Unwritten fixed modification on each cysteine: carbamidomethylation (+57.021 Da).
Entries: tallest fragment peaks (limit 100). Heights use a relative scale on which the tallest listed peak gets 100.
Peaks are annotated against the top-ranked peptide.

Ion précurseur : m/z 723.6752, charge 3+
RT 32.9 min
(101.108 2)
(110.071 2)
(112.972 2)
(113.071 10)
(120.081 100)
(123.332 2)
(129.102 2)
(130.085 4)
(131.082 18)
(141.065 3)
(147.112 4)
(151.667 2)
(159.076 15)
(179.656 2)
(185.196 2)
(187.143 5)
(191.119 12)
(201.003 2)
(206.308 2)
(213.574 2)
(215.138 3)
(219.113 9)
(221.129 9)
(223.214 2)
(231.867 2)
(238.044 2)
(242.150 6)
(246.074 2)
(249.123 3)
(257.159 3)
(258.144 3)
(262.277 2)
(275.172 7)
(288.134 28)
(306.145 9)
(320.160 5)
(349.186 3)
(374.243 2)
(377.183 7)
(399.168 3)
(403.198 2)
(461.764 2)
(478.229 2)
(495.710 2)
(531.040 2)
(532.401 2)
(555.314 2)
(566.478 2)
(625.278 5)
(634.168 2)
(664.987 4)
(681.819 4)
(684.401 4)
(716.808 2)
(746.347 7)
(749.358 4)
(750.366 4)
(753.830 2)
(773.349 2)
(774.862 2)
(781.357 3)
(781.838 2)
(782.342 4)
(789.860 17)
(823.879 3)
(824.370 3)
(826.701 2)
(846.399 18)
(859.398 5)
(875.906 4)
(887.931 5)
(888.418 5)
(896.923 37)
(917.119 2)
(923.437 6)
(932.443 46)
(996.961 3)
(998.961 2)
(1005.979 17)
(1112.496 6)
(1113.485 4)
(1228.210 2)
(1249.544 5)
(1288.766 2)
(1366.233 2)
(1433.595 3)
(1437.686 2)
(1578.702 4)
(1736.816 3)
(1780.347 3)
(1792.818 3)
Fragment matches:
ion	m/z
K immonium	101.108
H immonium	110.071
F immonium	120.081
a2	131.082
b2-H2O	141.065
b2	159.076
internal TL-CO	187.143
internal FA-CO	191.119
internal TL	215.138
internal FA	219.113
internal TF-CO	221.129
internal TF	249.123
b3-H2O	288.134
b3	306.145
internal TFA	320.160
a4	349.186
b4	377.183
b5	478.229
y10++	625.278
y11++	681.819
y12++	746.347
y13-NH3++	781.357
y13++	789.860
y14++	846.399
y15-H2O++	887.931
y15-NH3++	888.418
y15++	896.923
y16-H2O++	923.437
y16++	932.443
y17-H2O++	996.961
y17++	1005.979
y9	1112.496
y10	1249.544
y13	1578.702
y15	1792.818
Potential peptides:
#1 GTFATLSELHCDKLHVDPE 98%
Formula: C94H145N25O32S
Theoretical neutral mass: 2168.0208 Da
Error: -7.9 ppm
Matched intensity: 73%
Backbone bonds with an ion: 9 of 18
Protein: Hemoglobin subunit beta (HBB, P68871)
Location: 84-102
Protein's organism: Homo sapiens
Neutral mass: 2168.004 Da

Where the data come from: Sample species: Homo sapiens. Spectra were acquired by HCD fragmentation.